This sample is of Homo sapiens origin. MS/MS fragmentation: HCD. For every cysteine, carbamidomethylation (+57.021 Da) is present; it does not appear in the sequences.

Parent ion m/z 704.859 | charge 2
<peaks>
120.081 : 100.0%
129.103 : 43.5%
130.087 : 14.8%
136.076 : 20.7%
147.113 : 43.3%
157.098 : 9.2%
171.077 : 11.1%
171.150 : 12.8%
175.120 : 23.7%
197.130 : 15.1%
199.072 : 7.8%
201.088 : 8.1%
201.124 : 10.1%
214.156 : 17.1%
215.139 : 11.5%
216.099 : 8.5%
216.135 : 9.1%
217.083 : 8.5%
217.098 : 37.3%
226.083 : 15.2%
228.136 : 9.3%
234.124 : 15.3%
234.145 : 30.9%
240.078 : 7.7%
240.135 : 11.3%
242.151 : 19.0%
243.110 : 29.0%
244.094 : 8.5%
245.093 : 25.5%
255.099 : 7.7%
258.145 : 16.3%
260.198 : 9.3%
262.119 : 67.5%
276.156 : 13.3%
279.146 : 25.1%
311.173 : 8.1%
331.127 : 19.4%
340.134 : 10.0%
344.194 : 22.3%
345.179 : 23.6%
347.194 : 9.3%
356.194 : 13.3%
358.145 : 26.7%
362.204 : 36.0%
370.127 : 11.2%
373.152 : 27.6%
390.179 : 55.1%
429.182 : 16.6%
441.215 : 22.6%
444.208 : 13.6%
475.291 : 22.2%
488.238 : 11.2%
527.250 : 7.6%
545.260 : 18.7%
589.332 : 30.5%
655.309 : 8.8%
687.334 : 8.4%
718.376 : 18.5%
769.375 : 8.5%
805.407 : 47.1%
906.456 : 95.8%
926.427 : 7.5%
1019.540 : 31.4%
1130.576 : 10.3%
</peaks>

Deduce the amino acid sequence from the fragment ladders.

With m/z 704.859 and charge 2+, the precursor has a neutral mass of 1407.703 Da.

y ions read from the C-terminal end; the starting point is water plus a proton (19.018):
y1 147.113: +128.095 = K
y2 234.145: +87.032 = S
y3 362.204: +128.059 = Q
y4 475.291: +113.087 = L/I
y5 589.332: +114.041 = N
y6 718.376: +129.044 = E
y7 805.407: +87.031 = S
y8 906.456: +101.049 = T
y9 1019.540: +113.084 = L/I
Whole peptide (MH+) minus the last y ion: 389.17 = a gap, left open

b ladder (N-terminus first), start = proton (1.007):
b2 262.119: +261.112 = a gap that fits F + N (order open)
b3 390.179: +128.060 = Q

These steps get as far as [261.112 Da]QLTSENLQSK, leaving the gaps open. Mass does not tell L from I, so L stands for either.

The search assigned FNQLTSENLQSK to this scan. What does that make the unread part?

FN weighs 261.111, for the gap of 261.112.
The whole peptide comes to 1407.699 Da, against 1407.703 measured.

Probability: 99%
Fragment matches: imm F 120.081; y1-H2O 129.103; y1-NH3 130.087; y1 147.113; int(LT-H2O) 197.130; int(SE-H2O) 199.072; int(QL-CO) 214.156; int(LT) 215.139; int(QS) 216.099; y2-H2O 216.135; int(SE) 217.083; int(EN-H2O) 226.083; int(NL) 228.136; a2 234.124; y2 234.145; int(QL) 242.151; int(NQ) 243.110; int(EN) 244.094; b2-NH3 245.093; b2 262.119; int(SEN) 331.127; y3-H2O 344.194; y3-NH3 345.179; int(NQL) 356.194; y3 362.204; b3-NH3 373.152; b3 390.179; int(SENL) 444.208; y4 475.291; y5 589.332; y6 718.376; y7 805.407; y8 906.456; y9 1019.540; y10-NH3 1130.576